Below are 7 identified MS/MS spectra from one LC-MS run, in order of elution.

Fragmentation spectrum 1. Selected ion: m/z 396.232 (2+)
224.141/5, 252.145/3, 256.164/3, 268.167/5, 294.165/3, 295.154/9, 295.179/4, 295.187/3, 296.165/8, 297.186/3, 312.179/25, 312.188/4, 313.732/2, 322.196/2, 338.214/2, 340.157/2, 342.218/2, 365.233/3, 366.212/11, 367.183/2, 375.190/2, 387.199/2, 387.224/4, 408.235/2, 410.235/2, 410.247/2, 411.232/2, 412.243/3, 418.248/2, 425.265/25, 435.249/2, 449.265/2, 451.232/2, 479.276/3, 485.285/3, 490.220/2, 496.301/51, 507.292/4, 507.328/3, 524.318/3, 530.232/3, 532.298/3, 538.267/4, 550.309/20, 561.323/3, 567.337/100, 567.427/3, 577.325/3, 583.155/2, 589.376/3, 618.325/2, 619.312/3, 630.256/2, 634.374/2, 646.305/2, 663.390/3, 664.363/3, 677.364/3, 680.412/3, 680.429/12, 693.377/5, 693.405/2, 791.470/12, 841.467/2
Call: [-17.0265]-QLAAIHR (0.95)
Molecular formula: C35H58N12O9; Calculated mass: 790.4450 Da; Explained intensity: 63%; Residues the ladder does not order: H6-R7
Labelled peaks:
LAA internal 256.164
a3 268.167
y2-NH3 295.154
b3 296.165
y2 312.179
prec-H2O++ 387.224
y3-NH3 408.235
y3 425.265
y4-NH3 479.276
y4 496.301
y5-NH3 550.309
y5 567.337
y6-NH3 663.390
y6 680.412

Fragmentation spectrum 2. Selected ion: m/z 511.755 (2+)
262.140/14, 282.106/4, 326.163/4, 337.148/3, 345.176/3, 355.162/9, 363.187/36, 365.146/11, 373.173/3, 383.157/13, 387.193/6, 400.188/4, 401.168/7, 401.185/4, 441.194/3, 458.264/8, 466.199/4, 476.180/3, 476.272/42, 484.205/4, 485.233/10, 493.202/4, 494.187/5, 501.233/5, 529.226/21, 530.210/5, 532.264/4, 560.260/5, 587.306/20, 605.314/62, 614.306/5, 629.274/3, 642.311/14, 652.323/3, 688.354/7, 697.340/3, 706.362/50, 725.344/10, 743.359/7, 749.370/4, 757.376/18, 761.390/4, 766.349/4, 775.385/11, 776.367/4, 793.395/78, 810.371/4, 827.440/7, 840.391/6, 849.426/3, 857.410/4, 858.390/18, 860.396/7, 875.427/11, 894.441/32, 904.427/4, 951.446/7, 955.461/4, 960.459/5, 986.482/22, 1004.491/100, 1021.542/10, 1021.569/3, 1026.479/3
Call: QTSTELTDK (0.99)
Molecular formula: C41H71N11O19; Calculated mass: 1021.4928 Da; Explained intensity: 55%; Residues the ladder does not order: D8-K9
Labelled peaks:
y2 262.140
y3-H2O 345.176
y3 363.187
b4-NH3 401.168
y4-H2O 458.264
y4 476.272
b5-H2O 529.226
b5-NH3 530.210
y5-H2O 587.306
y5 605.314
b6-H2O 642.311
y6-H2O 688.354
y6 706.362
b7-H2O 743.359
y7-H2O 775.385
y7-NH3 776.367
y7 793.395
b8-H2O 858.390
y8 894.441

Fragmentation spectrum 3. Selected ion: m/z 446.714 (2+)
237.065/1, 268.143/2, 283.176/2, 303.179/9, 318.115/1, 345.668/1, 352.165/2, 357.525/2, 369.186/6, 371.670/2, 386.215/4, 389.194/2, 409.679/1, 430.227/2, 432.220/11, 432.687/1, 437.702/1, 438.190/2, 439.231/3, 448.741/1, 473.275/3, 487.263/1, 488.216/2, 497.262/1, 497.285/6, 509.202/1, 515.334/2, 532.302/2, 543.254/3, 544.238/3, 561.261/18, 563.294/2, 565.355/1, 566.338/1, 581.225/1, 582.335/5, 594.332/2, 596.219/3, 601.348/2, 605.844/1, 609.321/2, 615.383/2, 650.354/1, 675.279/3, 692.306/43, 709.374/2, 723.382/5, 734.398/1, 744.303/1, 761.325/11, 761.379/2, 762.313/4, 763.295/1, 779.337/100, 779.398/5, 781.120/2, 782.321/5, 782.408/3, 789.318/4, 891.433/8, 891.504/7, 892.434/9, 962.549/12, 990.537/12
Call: ISMEEQR (0.95)
Molecular formula: C35H61N11O14S; Calculated mass: 891.4120 Da; Explained intensity: 57%; Residues the ladder does not order: Q6-R7
Labelled peaks:
y2 303.179
y3 432.220
prec-H2O++ 437.702
y4-H2O 543.254
y4-NH3 544.238
y4 561.261
y5-NH3 675.279
y5 692.306
y6-H2O 761.325
y6-NH3 762.313
y6 779.337

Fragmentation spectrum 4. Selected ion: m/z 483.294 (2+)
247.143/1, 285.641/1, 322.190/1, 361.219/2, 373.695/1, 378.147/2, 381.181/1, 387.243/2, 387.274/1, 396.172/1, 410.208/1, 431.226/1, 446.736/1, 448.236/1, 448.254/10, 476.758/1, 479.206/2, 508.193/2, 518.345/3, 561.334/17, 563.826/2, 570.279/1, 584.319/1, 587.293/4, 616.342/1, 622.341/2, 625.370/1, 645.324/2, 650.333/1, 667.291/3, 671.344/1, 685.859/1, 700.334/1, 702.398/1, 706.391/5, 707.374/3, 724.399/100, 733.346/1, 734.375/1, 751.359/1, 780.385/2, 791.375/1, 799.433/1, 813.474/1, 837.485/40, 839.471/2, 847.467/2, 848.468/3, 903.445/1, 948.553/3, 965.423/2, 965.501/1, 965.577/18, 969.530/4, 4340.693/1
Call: KIYLSSVR (0.98)
Molecular formula: C44H76N12O12; Calculated mass: 964.5706 Da; Explained intensity: 73%; Residues the ladder does not order: S6-R8
Labelled peaks:
y3 361.219
b3-H2O 387.243
y4-NH3 431.226
y4 448.254
y5 561.334
y6-H2O 706.391
y6-NH3 707.374
y6 724.399
y7 837.485
prec 965.577

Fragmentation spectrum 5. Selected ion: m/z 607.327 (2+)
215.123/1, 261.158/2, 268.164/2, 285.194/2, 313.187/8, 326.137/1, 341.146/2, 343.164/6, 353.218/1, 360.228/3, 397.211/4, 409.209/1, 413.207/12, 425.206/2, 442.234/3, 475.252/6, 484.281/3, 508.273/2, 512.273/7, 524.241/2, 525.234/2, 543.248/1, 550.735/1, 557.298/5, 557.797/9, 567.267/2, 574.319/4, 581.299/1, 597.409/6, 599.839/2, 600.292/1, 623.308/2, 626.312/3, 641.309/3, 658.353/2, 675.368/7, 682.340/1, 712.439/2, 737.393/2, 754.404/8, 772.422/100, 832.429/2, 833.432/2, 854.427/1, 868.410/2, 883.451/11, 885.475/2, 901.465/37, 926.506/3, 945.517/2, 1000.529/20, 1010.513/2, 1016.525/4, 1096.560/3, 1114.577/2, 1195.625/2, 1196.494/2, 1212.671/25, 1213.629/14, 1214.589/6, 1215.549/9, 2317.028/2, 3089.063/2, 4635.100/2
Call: VNVEPNIDVSK (0.95)
Molecular formula: C52H88N14O19; Calculated mass: 1212.6350 Da; Explained intensity: 57%; Residues the ladder does not order: N6-K11
Labelled peaks:
a3 285.194
b3 313.187
EPN internal 341.146
NVE internal 343.164
b4-NH3 425.206
b4 442.234
y10++ 557.797
PNIDVS internal 626.312
y6-NH3 658.353
y6 675.368
y7-H2O 754.404
y7 772.422
y8-H2O 883.451
y8 901.465
y9 1000.529
y10-H2O 1096.560
y10 1114.577

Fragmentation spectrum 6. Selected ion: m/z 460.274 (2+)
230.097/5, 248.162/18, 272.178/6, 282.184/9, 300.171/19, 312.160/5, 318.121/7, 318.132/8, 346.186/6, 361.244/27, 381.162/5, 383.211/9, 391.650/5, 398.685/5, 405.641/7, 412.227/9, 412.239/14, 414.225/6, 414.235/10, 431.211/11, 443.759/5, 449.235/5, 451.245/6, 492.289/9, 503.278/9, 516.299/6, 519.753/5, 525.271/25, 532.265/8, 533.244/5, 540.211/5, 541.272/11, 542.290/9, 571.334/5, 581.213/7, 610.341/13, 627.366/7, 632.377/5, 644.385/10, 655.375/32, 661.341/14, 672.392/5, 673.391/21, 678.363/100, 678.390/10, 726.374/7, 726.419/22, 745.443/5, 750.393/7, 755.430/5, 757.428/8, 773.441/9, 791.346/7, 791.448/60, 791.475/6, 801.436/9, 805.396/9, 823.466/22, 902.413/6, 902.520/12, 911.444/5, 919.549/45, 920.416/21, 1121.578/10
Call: KLWMLTK (0.95)
Molecular formula: C44H74N10O9S; Calculated mass: 918.5361 Da; Explained intensity: 45%; Residues the ladder does not order: none
Labelled peaks:
y2 248.162
y3 361.244
LWM internal 431.211
y4 492.289
WMLT internal 532.265
b4-NH3 542.290
b5-NH3 655.375
y5-NH3 661.341
b5 672.392
y5 678.363
a6 745.443
b6-H2O 755.430
b6 773.441
y6 791.448
prec 919.549

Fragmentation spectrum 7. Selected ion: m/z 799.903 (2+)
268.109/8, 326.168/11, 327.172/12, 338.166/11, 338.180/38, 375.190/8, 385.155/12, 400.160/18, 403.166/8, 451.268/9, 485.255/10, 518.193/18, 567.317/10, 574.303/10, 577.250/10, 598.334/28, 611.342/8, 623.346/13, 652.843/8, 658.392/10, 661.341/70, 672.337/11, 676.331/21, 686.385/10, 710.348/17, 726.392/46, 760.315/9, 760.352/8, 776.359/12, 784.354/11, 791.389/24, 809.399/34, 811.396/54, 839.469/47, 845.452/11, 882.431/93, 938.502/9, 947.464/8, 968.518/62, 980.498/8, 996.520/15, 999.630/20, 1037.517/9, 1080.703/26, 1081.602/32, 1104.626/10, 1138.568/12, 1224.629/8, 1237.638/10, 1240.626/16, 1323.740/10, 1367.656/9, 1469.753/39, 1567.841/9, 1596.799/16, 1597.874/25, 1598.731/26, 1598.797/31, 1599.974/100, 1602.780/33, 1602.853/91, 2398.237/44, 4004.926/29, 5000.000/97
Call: LDEC[+57.0215]LELQLFYR (0.98)
Molecular formula: C72H111N17O22S; Calculated mass: 1597.7810 Da; Explained intensity: 22%; Residues the ladder does not order: L1-C4, Y11-R12
Labelled peaks:
y2 338.180
EC[+57.0215]L-H2O internal 385.155
EC[+57.0215]L internal 403.166
y3 485.255
b4 518.193
y4 598.334
y5 726.392
b6 760.315
prec-NH3++ 791.389
y6 839.469
y7 968.518
y8 1081.602
Apparently also in the isolation window: GAFPDLLATSGDYLR [z=2] - y3 451.268, y6 710.348, y7 811.396, y8 882.431

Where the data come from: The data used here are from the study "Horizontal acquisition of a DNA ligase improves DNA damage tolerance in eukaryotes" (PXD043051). In terms of species, the sample is from Adineta vaga. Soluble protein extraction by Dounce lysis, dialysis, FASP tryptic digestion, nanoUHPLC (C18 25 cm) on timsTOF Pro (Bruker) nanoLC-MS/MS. Protein cleavage by trypsin. These spectra were measured on timsTOF Pro.